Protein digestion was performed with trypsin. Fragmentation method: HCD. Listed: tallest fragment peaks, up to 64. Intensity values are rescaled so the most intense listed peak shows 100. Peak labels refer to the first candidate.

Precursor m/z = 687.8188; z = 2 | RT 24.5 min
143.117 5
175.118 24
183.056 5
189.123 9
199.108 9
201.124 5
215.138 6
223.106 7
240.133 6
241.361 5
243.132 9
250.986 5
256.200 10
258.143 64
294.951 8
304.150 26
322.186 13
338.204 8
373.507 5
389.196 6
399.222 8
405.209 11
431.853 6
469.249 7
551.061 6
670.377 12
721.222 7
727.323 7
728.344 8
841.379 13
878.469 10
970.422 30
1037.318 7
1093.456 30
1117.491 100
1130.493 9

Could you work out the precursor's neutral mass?
Using (m/z − 1.00728) × 2, the mass is 1373.623 Da.

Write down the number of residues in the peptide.
Its length is 10 residues.

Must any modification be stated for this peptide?
Yes, report acetylation on the N-terminus.

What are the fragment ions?
175.118 (y1) | 240.133 (b2-H2O) | 258.143 (b2) | 322.186 (y2) | 405.209 (b3) | 469.249 (y3) | 841.379 (y6) | 970.422 (y7) | 1117.491 (y8)

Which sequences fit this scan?
  [Acetyl]-SKFENEEFFR (near certain, 99%)

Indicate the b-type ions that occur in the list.
b2 and b3.

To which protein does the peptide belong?
Core-binding factor subunit beta (CBFB, Q13951), residues 10 to 19.

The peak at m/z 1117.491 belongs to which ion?
The ion observed at m/z 1117.491 is y8. It represents the last 8 residues (FENEEFFR), charge 1+.